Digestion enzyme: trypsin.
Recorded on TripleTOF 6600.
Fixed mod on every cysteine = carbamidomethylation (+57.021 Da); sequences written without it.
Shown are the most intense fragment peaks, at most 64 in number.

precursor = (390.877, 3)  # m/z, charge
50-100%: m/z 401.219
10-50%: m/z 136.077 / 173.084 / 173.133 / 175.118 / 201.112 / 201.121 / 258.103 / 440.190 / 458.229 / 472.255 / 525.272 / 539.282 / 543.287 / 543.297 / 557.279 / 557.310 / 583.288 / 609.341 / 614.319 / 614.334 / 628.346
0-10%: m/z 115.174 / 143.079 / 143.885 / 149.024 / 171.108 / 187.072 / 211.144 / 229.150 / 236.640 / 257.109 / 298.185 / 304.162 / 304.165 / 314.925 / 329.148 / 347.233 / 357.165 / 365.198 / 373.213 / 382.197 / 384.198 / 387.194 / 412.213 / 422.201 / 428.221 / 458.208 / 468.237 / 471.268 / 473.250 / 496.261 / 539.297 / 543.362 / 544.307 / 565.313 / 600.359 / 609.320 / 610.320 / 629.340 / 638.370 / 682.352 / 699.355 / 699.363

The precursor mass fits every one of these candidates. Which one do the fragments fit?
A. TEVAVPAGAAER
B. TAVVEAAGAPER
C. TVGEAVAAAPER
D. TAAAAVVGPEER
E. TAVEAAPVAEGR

C; TVGEAVAAAPER.

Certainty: 99%
Fragment annotation: 175.118 (y1), 304.162 (y2), 401.219 (y3), 201.112 (y3 2+), 472.255 (y4), 543.287 (y5), 614.319 (y6), 201.121 (b2), 387.194 (b4), 458.229 (b5), 557.279 (b6), 628.346 (b7), 699.363 (b8), 384.198 (y3-NH3), 525.272 (y5-H2O), 539.282 (b6-H2O), 610.320 (b7-H2O), 173.133 (a2), 143.079 (int. AA), 187.072 (int. GE), 629.340 (b7 isotope)